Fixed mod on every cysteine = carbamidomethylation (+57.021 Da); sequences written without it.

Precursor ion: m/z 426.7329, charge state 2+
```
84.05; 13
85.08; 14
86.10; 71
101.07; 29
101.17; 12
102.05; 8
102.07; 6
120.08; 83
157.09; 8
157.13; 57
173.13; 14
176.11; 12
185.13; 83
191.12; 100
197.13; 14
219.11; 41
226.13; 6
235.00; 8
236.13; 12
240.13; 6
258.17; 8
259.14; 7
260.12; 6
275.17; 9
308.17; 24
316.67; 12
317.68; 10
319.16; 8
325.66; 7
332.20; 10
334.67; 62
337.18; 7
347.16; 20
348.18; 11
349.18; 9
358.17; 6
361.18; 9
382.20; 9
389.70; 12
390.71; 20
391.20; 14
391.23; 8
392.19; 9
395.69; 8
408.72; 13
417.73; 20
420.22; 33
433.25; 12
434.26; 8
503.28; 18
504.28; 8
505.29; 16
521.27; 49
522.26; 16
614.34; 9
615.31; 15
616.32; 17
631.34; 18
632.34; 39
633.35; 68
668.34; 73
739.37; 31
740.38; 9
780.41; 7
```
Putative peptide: LAFTGSTR [very likely, 95%]
Elemental formula: C37H61N11O12
Calculated mass: 851.4501 Da
Intensity explained: 53%
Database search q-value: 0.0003
Measured neutral mass: 851.451 Da
Ions assigned: {"y4": 420.22, "y5 +T": 521.27, "y6 +F": 668.34, "y6(2+)": 334.67, "y7 +A": 739.37, "b2 +LA": 185.13, "b3 +F": 332.20, "y2-NH3": 259.14, "y6-H2O(2+)": 325.66, "y7-H2O(2+)": 361.18, "a2": 157.13, "prec-H2O(2+)": 417.73, "internal-AF-CO": 191.12, "internal-AF": 219.11, "imm(L/I)": 86.10, "imm(F)": 120.08}

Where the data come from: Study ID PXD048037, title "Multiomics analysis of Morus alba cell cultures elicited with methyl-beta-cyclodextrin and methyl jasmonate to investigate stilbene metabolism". The biological source of the sample is Morus alba. Sample conditions: material: suspension culture cells; extract: total protein, phenol extraction, tryptic digest. Proteolytic enzyme: trypsin. Fragment spectra were generated by CID and measured on 6550 iFunnel Q-TOF LC/MS.